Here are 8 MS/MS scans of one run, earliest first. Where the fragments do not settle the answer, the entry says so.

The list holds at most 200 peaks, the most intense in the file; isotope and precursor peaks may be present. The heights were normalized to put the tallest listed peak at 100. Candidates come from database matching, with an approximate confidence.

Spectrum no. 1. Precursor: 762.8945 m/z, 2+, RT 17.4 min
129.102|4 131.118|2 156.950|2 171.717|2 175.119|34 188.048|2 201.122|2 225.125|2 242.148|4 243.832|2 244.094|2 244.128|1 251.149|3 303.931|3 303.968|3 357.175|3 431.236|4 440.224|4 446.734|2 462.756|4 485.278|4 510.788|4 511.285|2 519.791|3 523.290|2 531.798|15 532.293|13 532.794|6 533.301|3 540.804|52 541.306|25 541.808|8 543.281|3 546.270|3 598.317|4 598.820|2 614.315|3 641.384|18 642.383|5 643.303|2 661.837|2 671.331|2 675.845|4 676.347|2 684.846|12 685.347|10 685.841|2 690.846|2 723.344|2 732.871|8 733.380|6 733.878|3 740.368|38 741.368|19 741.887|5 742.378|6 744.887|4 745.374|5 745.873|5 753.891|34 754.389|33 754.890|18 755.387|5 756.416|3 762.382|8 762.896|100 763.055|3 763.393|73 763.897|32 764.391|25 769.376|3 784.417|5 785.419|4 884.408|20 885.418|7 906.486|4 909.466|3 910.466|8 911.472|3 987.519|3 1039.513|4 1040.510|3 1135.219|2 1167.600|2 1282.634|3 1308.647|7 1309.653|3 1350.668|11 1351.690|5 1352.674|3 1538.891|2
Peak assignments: 762.90 = p(2+) | 763.39 = p(2+)+i | 540.80 = y10(2+) | 753.89 = p-H2O(2+) | 175.12 = y1 | 754.39 = p-H2O(2+)+i | 763.90 = p(2+)+2i | 541.31 = y10(2+)+i | 884.41 = b8 | 641.38 = y6 | 754.89 = p-H2O(2+)+2i | 531.80 = y10-H2O(2+) | 532.29 = y10-NH3(2+) | 1350.67 = b13 | 541.81 = y10(2+)+2i | 885.42 = b8+i | 532.79 = y10-NH3(2+)+i | 755.39 = p-H2O(2+)+3i | 642.38 = y6+i | 440.22 = int. DPAR | 675.85 = b13(2+) | 598.32 = y11(2+) | 756.42 = y7 | 769.38 = b7 | 676.35 = b13(2+)+i | 598.82 = y11(2+)+i | 201.12 = b2
Peptide: ISEDPARDGPGVRR
Match probability: 0.65

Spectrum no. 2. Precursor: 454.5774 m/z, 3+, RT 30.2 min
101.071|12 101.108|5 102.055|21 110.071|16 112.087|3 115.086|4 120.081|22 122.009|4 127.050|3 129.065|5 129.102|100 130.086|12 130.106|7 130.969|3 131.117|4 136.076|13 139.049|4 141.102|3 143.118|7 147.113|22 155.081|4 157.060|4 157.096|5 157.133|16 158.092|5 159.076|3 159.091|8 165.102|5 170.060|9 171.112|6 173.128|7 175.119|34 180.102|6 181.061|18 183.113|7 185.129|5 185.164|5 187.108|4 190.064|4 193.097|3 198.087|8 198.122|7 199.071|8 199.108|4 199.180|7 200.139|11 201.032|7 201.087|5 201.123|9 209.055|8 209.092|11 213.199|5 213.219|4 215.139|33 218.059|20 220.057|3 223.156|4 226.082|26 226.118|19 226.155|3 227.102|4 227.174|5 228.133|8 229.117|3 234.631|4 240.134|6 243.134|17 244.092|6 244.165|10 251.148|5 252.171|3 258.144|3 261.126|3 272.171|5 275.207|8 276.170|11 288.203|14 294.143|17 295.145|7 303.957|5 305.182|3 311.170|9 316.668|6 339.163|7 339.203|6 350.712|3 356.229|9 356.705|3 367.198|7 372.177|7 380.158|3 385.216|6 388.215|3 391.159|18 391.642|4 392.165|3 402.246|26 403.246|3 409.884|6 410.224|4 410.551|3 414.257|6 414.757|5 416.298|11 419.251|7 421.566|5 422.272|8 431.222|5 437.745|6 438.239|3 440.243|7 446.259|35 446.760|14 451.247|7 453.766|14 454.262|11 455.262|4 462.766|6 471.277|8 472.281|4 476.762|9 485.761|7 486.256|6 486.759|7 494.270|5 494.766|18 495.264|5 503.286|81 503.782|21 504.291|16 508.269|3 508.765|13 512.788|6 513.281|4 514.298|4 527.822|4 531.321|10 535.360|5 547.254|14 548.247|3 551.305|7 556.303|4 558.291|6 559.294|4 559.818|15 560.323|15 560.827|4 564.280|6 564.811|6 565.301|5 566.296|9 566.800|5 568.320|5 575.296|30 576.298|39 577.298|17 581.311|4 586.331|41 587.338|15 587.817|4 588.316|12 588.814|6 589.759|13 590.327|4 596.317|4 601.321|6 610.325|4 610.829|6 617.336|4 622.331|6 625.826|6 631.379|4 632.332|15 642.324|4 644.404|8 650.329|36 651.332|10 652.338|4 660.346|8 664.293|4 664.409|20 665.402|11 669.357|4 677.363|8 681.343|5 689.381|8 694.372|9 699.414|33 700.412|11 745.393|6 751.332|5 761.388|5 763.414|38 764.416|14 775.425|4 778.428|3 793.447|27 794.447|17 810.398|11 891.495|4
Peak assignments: 586.33 = y5-CH4SO | 763.41 = y6 | 650.33 = y5 | 446.26 = y7(2+) | 175.12 = y1 | 699.41 = y6-CH4SO | 402.25 = y3 | 226.08 = b2-H2O | 102.06 = a1 | 494.77 = y8-NH3(2+) | 559.82 = y9(2+) | 560.32 = y9(2+)+i | 587.34 = y5-CH4SO+i | 288.20 = y2 | 446.76 = y7(2+)+i | 764.42 = y6+i | 700.41 = y6-CH4SO+i | 651.33 = y5+i | 356.23 = int. LNK | 339.16 = b3-H2O | 551.31 = y9-NH3(2+) | 244.09 = b2 | 385.22 = y3-NH3 | 437.75 = y7-NH3(2+) | 414.26 = y7-CH4SO(2+) | 494.27 = y8-H2O(2+) | 158.09 = y1-NH3 | 414.76 = y7-CH4SO(2+)+i | 495.26 = y8-NH3(2+)+i | 101.11 = Imm-K | 652.34 = y5+2i | 560.83 = y9(2+)+2i | 527.82 = y9-CH4SO(2+) | 403.25 = y3+i | 112.09 = Imm-R-NH3 | 356.71 = b6(2+)
Peptide: ENLNKLM[Oxidation]TNLR
Match probability: 0.99
Explained intensity: 26%
Cleavages seen: 7 of 10
Residues whose order the peaks leave open: E1-N2, L3-N4, M7-T8

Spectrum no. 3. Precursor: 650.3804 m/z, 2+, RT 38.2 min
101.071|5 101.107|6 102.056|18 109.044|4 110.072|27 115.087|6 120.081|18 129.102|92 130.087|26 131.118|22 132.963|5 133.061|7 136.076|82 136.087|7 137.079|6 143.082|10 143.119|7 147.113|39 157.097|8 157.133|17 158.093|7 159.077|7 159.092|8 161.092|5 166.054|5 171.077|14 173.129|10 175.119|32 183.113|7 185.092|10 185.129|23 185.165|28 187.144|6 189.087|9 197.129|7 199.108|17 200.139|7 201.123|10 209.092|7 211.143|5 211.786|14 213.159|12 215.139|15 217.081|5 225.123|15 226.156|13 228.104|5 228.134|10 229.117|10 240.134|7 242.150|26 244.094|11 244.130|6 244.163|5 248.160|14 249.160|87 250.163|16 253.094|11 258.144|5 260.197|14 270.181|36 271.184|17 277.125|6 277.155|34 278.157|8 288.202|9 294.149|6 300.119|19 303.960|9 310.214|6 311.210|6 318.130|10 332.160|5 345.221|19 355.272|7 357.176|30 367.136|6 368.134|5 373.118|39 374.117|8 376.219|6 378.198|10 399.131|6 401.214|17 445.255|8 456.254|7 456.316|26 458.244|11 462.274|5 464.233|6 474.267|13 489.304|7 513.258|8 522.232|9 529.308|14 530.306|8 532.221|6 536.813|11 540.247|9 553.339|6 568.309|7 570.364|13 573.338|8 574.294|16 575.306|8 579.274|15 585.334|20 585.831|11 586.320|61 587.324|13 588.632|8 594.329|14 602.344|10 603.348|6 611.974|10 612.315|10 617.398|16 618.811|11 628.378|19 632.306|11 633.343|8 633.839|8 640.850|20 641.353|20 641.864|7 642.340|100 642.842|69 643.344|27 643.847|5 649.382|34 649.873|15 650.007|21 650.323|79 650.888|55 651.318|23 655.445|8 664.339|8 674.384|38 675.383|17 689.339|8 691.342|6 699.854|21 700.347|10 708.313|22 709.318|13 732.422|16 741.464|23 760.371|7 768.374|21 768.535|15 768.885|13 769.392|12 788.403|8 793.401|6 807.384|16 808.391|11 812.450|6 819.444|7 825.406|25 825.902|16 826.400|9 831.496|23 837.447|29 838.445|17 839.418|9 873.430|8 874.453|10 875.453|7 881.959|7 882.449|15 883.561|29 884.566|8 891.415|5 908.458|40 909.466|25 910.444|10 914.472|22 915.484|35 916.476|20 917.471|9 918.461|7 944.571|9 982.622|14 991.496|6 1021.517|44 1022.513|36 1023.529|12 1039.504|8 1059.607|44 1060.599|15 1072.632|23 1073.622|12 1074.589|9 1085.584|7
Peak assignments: 129.10 = y1-H2O | 147.11 = y1 | 883.56 = y8 | 130.09 = y1-NH3 | 456.32 = y4 | 300.12 = b3-H2O | 102.06 = Imm-E | 768.54 = y7 | 982.62 = y9 | 171.08 = b2-H2O | 318.13 = b3 | 189.09 = b2 | 655.45 = y6 | 884.57 = y8+i | 641.86 = p-NH3(2+) | 532.22 = b5 | 101.11 = Imm-K | 161.09 = a2
Peptide: TSEVDLAKPLVK
Match probability: 0.90
Explained intensity: 11%
Cleavages seen: 7 of 11
Source protein: Programmed cell death 6-interacting protein (Pdcd6ip, Q9WU78)
Protein positions: 12-23
Species: Mus musculus
Residues whose order the peaks leave open: T1-S2, A7-K8, P9-V11
Likely interfering peptide: ENM[Oxidation]AYTVEGIR, charge 2, m/z 649.80; its peaks: 175.12 = y1 | 244.09 = b2 | 288.20 = y2 | 474.27 = y4 | 573.34 = y5 | 674.38 = y6 | 837.45 = y7

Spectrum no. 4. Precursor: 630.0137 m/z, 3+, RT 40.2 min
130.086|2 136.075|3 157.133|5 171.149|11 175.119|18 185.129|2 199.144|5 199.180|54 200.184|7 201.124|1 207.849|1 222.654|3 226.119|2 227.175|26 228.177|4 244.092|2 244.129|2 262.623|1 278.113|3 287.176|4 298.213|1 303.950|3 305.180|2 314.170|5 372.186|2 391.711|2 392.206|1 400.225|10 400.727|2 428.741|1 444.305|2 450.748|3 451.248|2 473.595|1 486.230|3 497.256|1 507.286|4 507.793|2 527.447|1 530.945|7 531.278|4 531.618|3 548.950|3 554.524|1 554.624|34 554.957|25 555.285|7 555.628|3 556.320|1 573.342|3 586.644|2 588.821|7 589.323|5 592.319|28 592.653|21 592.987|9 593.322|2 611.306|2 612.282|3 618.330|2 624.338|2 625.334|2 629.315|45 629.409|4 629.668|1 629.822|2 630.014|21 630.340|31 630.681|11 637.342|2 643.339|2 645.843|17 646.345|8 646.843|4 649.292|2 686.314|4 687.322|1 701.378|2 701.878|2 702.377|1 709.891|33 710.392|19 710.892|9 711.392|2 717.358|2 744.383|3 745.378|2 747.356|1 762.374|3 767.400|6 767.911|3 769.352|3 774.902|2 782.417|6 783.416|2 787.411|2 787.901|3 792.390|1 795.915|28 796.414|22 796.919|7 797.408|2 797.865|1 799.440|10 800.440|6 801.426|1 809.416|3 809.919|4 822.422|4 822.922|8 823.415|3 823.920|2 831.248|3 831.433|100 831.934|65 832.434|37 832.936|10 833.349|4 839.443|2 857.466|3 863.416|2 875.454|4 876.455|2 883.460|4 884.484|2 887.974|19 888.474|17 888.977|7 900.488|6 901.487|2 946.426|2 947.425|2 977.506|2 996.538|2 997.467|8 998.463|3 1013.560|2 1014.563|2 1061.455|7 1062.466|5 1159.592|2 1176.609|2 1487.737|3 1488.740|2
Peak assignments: 831.43 = y14(2+) | 831.93 = y14(2+)+i | 199.18 = a2 | 832.43 = y14(2+)+2i | 554.62 = y14(3+) | 709.89 = y11(2+) | 795.92 = y13(2+) | 592.32 = y15(3+) | 227.18 = b2 | 554.96 = y14(3+)+i | 796.41 = y13(2+)+i | 630.01 = p(3+) | 592.65 = y15(3+)+i | 887.97 = y15(2+) | 710.39 = y11(2+)+i | 175.12 = y1 | 888.47 = y15(2+)+i | 645.84 = y10(2+) | 799.44 = y6 | 832.94 = y14(2+)+3i | 400.23 = y6(2+) | 592.99 = y15(3+)+2i | 710.89 = y11(2+)+2i | 822.92 = y14-NH3(2+) | 646.35 = y10(2+)+i | 588.82 = y9(2+) | 796.92 = y13(2+)+2i | 888.98 = y15(2+)+2i | 200.18 = a2+i | 530.95 = y13(3+) | 900.49 = y7 | 767.40 = y12(2+) | 782.42 = y6-NH3 | 800.44 = y6+i | 157.13 = int. LA-CO | 589.32 = y9(2+)+i | 883.46 = y7-NH3 | 875.45 = b8 | 646.84 = y10(2+)+2i | 531.28 = y13(3+)+i | 287.18 = y4(2+) | 822.42 = y14-H2O(2+) | 228.18 = b2+i | 507.29 = y8(2+) | 450.75 = y7(2+) | 222.65 = y3(2+) | 573.34 = y4 | 278.11 = int. NY | 136.08 = Imm-Y | 857.47 = b15(2+) | 451.25 = y7(2+)+i | 391.71 = y6-NH3(2+) | 444.31 = y3 | 901.49 = y7+i | 185.13 = int. LA | 701.88 = y11-NH3(2+)+i | 1013.56 = y8 | 244.13 = int. DK | 783.42 = y6-NH3+i | 624.34 = p-NH3(3+) | 593.32 = y15(3+)+3i | 372.19 = int. AGDK | 701.38 = y11-NH3(2+) | 996.54 = y8-NH3 | 625.33 = int. PEELR | 400.73 = y6(2+)+i | 1014.56 = y8+i | 244.09 = int. AGD | 711.39 = y11(2+)+3i | 876.46 = b8+i | 298.21 = b3 | 702.38 = y11-NH3(2+)+2i | 556.32 = y4-NH3
Peptide: ILAGDKNYITPEELRR
Match probability: 0.99
Explained intensity: 75%
Cleavages seen: 13 of 15
Source protein: Alpha-actinin-3 (Actn3, O88990)
Protein positions: 843-858
Species: Mus musculus
Residues whose order the peaks leave open: P11-E12, L14-R15

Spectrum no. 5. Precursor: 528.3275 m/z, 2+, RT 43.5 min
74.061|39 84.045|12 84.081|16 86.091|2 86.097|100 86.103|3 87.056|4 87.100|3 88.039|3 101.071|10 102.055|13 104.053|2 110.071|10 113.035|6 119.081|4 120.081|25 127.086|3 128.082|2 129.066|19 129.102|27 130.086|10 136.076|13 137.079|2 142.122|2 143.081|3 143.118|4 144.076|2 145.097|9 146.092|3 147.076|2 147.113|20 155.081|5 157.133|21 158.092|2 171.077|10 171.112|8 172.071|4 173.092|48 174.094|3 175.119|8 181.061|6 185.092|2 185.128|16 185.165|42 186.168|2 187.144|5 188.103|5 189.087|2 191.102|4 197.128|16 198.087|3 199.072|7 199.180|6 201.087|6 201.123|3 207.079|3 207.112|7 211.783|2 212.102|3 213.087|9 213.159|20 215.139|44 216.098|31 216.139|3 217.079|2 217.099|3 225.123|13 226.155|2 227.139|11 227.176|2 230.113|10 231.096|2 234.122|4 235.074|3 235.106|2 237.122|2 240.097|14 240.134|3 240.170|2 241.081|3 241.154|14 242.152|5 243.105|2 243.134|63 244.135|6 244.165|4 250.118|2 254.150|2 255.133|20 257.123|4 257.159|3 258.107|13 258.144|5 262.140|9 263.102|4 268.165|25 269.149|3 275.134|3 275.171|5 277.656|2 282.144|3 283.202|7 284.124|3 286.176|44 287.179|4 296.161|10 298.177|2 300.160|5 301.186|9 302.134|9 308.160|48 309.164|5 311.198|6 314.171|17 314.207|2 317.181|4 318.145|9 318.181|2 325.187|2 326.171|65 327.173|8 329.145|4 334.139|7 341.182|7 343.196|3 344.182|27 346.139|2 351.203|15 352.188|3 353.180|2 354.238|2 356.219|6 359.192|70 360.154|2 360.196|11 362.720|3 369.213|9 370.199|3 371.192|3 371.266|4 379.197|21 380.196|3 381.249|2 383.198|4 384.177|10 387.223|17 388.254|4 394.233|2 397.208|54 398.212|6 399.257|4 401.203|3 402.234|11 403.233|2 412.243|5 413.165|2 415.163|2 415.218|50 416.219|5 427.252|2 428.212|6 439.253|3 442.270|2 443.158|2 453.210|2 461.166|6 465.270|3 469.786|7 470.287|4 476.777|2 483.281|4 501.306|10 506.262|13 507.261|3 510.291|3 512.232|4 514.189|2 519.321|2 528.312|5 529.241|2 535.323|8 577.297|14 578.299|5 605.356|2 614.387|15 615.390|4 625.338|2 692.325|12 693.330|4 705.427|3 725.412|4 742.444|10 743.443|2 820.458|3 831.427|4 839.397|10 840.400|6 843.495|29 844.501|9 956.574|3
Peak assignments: 86.10 = Imm-L/I | 185.17 = a2 | 74.06 = Imm-T | 843.50 = y8 | 129.10 = y1-H2O | 147.11 = y1 | 213.16 = b2 | 84.08 = Imm-K-NH3 | 614.39 = y6 | 84.05 = Imm-Q-NH3 | 227.14 = y2-NH3 | 402.23 = y4 | 501.31 = y5 | 101.07 = Imm-Q | 742.44 = y7 | 130.09 = y1-NH3 | 844.50 = y8+i | 301.19 = y3 | 469.79 = y9-H2O(2+) | 242.15 = y5-H2O(2+) | 244.17 = y2 | 725.41 = y7-NH3 | 615.39 = y6+i | 470.29 = y9-H2O(2+)+i | 87.10 = Imm-L/I+i | 362.72 = y7-H2O(2+) | 956.57 = y9 | 226.16 = y2-H2O | 186.17 = a2+i | 519.32 = p-H2O(2+) | 743.44 = y7+i | 314.21 = b3 | 442.27 = b4 | 403.23 = y4+i
Peptide: VLTQLVTGPK
Match probability: 0.99
Explained intensity: 24%
Cleavages seen: 9 of 9
Residues whose order the peaks leave open: none
Likely interfering peptide: TNFDAFPDK, charge 2, m/z 527.75; its peaks: 216.10 = b2 | 262.14 = y2 | 359.19 = y3 | 506.26 = y4 | 577.30 = y5 | 692.33 = y6 | 839.40 = y7

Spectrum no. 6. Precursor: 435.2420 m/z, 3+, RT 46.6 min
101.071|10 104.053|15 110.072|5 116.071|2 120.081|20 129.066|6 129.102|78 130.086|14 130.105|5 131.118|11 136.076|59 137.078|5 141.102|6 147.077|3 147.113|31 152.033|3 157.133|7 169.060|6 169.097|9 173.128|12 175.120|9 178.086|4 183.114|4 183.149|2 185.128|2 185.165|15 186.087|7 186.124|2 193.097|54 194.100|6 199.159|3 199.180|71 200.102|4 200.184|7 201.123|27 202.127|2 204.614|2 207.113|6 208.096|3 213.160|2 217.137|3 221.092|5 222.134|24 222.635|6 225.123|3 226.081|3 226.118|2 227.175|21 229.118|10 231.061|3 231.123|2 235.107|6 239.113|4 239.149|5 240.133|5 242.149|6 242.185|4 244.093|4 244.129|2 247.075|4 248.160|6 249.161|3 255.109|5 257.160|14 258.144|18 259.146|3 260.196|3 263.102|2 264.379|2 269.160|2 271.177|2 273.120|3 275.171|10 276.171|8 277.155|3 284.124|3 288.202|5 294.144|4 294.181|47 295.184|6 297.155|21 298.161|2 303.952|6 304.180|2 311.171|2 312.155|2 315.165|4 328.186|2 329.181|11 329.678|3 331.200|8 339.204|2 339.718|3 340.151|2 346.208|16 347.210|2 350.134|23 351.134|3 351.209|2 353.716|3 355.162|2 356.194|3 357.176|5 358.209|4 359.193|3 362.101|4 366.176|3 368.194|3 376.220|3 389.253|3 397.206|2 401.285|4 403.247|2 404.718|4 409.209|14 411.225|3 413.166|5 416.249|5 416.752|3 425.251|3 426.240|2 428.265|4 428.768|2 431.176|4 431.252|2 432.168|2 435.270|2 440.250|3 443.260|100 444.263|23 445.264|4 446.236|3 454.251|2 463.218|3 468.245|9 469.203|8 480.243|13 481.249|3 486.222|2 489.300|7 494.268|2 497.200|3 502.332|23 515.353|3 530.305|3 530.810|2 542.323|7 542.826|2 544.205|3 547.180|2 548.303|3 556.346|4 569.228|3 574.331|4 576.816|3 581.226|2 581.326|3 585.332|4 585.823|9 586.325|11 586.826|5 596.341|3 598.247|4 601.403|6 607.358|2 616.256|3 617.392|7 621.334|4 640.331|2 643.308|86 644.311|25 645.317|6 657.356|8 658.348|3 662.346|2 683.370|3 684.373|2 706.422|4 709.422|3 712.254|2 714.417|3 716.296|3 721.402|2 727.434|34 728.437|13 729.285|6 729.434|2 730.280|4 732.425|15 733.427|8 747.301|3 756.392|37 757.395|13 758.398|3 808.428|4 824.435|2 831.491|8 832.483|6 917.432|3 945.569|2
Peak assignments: 443.26 = y4-H2O | 643.31 = b7 | 129.10 = y1-H2O | 756.39 = b8 | 147.11 = y1 | 644.31 = b7+i | 222.13 = y4-H2O(2+) | 444.26 = y4-H2O+i | 130.09 = y1-NH3 | 757.40 = b8+i | 101.07 = a2 | 331.20 = y6(2+) | 831.49 = y8 | 186.09 = b3 | 129.07 = b2 | 222.64 = y4-H2O(2+)+i | 645.32 = b7+2i | 416.25 = y8(2+) | 130.11 = y1-H2O+i | 445.26 = y4-H2O+2i | 548.30 = y5 | 758.40 = b8+2i | 416.75 = y8(2+)+i | 530.31 = y5-H2O
Peptide: AGGTWLGISTRGK
Match probability: 0.70

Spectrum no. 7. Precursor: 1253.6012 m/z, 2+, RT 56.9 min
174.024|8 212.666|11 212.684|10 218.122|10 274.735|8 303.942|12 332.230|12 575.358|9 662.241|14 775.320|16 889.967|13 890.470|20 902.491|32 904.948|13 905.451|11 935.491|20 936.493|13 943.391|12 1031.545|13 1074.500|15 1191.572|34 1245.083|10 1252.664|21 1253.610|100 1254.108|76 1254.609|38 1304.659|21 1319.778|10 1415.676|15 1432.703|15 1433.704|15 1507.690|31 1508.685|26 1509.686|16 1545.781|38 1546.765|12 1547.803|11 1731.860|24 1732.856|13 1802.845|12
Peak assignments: 1253.61 = p(2+) | 1254.11 = p(2+)+i | 1545.78 = y13 | 1254.61 = p(2+)+2i | 1191.57 = y10 | 902.49 = y8 | 1731.86 = y14 | 1304.66 = y11 | 775.32 = b8 | 1433.70 = y12+i | 1074.50 = b10 | 1415.68 = y12-NH3 | 1432.70 = y12 | 1732.86 = y14+i | 1031.55 = y9 | 943.39 = b9-H2O | 1802.85 = b16 | 332.23 = y3 | 1245.08 = p-NH3(2+) | 575.36 = y5
Peptide: IGGSEEMAWLQIC[Carbamidomethyl]EPTEKDKGK
Match probability: 0.90
Explained intensity: 64%
Cleavages seen: 10 of 21
Source protein: Myomesin 2 (Myom2, Q14BI5)
Protein positions: 1279-1300
Species: Mus musculus
Residues whose order the peaks leave open: I1-A8, P15-T16, K18-D19, K20-K22

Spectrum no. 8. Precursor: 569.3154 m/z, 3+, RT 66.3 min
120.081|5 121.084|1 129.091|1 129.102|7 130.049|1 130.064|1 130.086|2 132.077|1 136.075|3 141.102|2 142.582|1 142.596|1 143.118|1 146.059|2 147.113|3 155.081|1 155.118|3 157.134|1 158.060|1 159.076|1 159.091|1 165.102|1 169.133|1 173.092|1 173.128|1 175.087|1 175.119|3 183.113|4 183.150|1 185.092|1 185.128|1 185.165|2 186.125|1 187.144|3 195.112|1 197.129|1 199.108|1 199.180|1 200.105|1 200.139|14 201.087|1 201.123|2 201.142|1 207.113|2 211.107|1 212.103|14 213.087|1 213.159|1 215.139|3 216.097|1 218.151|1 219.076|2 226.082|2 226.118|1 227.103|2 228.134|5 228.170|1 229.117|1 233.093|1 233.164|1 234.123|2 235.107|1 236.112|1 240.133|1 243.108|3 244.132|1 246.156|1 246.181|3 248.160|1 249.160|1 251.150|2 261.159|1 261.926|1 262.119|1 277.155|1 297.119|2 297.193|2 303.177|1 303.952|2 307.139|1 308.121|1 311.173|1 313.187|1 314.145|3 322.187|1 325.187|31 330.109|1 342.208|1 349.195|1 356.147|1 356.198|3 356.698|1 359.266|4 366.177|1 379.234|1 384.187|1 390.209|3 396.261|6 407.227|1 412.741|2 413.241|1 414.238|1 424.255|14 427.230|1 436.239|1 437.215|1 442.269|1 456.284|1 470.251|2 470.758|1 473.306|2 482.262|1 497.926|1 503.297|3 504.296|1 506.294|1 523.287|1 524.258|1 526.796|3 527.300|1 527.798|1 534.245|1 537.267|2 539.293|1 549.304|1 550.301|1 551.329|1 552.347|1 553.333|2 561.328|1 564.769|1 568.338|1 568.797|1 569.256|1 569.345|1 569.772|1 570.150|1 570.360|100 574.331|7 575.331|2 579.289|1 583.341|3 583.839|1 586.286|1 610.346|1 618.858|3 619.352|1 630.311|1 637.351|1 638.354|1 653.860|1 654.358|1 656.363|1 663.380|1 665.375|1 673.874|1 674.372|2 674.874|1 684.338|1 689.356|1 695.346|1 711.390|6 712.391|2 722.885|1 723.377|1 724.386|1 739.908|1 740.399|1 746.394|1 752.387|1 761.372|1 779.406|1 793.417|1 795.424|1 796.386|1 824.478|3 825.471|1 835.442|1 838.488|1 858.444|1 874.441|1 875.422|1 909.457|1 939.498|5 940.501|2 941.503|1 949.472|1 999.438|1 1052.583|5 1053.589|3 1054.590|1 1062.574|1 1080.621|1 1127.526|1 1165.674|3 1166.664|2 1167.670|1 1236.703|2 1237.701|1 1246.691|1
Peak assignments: 200.14 = a2 | 574.33 = y6 | 711.39 = y7 | 939.50 = y9 | 1052.58 = y10 | 228.13 = b2 | 824.48 = y8 | 175.12 = y1 | 526.80 = y10(2+) | 503.30 = y5 | 390.21 = y4 | 314.15 = int. NQA | 1053.59 = y10+i | 1165.67 = y11 | 583.34 = y11(2+) | 618.86 = y12(2+) | 356.20 = y7(2+) | 470.25 = y9(2+) | 712.39 = y7+i | 674.37 = y13-NH3(2+) | 575.33 = y6+i | 940.50 = y9+i | 412.74 = y8(2+) | 1236.70 = y12 | 527.30 = y10(2+)+i | 1237.70 = y12+i | 413.24 = int. ALLD | 437.22 = int. DLHA | 674.87 = y13-NH3(2+)+i | 356.70 = y7(2+)+i | 366.18 = int. DLH | 504.30 = y5+i | 654.36 = b6 | 583.84 = y11(2+)+i | 211.11 = b2-NH3 | 739.91 = y14(2+) | 216.10 = int. GSA | 322.19 = int. LHA | 673.87 = y13-H2O(2+) | 201.14 = a2+i | 313.19 = int. QAL | 246.16 = y2 | 941.50 = y9+2i | 527.80 = y10(2+)+2i | 1054.59 = y10+2i | 427.23 = int. LNQA | 610.35 = y12-NH3(2+)
Peptide: NLNQALLDLHALGSAR
Match probability: 0.99
Explained intensity: 24%
Cleavages seen: 12 of 15
Residues whose order the peaks leave open: N1-L2, N3-Q4, G13-S14

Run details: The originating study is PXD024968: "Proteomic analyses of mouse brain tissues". Species of origin: Mus musculus. The study examines brain proteome changes in a creatine transporter (Slc6a8) knockout mouse model of creatine transporter deficiency and the effect of intranasal dodecyl creatine ester treatment. Label-free proteomics was done on cortex, hippocampus, cerebellum, brain stem and muscle from wild-type, vehicle-treated knockout and treated knockout mice (8 per group). This run set holds vehicle-treated knockout and wild-type mice. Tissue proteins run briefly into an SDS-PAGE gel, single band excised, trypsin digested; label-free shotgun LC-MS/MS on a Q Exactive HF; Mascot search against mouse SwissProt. The proteins had been digested by trypsin. Tandem mass spectra were obtained on Q Exactive HF by means of HCD fragmentation.